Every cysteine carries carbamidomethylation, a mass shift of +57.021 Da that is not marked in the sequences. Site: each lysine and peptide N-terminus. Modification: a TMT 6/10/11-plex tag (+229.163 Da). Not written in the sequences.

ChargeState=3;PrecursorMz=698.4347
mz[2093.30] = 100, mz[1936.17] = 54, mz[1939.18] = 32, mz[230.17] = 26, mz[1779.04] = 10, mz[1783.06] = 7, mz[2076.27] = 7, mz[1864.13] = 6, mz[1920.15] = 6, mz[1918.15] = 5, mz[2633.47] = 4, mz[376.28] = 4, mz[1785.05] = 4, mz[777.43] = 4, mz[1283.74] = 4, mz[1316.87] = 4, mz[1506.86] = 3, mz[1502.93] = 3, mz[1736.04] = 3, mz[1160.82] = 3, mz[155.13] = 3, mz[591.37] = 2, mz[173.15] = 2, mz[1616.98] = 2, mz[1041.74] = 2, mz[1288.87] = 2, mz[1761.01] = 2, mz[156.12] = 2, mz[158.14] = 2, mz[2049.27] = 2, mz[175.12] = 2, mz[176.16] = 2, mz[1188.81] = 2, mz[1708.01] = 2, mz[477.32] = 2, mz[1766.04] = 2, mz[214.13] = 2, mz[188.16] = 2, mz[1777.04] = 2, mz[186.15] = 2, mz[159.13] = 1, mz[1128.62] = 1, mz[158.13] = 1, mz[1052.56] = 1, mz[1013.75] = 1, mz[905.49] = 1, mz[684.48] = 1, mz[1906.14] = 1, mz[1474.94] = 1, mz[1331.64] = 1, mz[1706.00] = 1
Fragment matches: 230.17 intact tag, 376.28 y(1), 477.32 y(2), 591.37 y(3), 684.48 b(2), 777.43 y(5), 905.49 y(6), 1013.75 a(3), 1041.74 b(3), 1052.56 y(7), 1160.82 a(4), 1188.81 b(4), 1288.87 a(5), 1316.87 b(5), 1474.94 a(7), 1502.93 b(7), 1616.98 b(8), 2093.30 parent
Leading candidate: PKKFQGENTK
Estimated confidence: 0.90
PTMs: only the fixed ones
Bond coverage: 7 of 9
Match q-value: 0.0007
Protein: Coiled-coil domain-containing protein 124 (CCDC124, Q96CT7)
Order not fixed by the main ion series: P1-K2, G6-E7

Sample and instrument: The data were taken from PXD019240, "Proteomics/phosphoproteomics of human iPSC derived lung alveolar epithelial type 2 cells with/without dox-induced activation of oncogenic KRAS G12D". Taxonomy: Homo sapiens. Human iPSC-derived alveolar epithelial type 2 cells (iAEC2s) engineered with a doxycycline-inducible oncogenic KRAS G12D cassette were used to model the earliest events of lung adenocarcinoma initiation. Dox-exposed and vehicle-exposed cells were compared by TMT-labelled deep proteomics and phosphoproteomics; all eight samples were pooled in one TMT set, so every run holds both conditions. Sample conditions: strain: iPSC line with NKX2-1 GFP and SFTPC tdTomato reporters; material: iPSC-derived alveolar epithelial type 2 cells; genotype: doxycycline-inducible KRAS G12D in AAVS1; extract: whole proteome; tmt mix: doxycycline vs vehicle. Digest: trypsin. Acquisition was done on Q Exactive HF-X. Multiply charged fragments may be listed at their singly charged m/z, since the data were charge-deconvoluted.